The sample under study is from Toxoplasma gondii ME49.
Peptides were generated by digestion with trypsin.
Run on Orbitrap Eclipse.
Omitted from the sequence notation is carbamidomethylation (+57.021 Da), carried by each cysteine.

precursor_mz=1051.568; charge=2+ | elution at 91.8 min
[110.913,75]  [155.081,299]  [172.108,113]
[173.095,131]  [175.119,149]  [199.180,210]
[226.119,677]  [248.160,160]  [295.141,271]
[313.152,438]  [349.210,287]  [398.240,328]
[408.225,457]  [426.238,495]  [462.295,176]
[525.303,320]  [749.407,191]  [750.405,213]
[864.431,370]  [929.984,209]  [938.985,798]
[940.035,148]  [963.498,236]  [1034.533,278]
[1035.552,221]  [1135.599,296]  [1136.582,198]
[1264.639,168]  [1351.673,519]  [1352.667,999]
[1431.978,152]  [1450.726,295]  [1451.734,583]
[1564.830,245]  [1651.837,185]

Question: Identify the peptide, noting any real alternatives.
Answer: ILPGASLVSETAVDASEITTK
Match confidence: 99%

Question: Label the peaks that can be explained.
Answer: 226.119: internal-PGA; 1351.673: y13; 426.238: internal-PGASL; 313.152: internal-PGAS; 864.431: y8; 525.303: internal-PGASLV; 1135.599: y11; 1450.726: y14; 349.210: y3; 1034.533: y10; 963.498: y9; 199.180: a2; 929.984: y19-NH3++; 749.407: y7; 462.295: y4; 1264.639: y12; 248.160: y2

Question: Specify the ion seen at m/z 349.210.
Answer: m/z 349.210 corresponds to y3, i.e. the last 3 residues (TTK), charge 1+.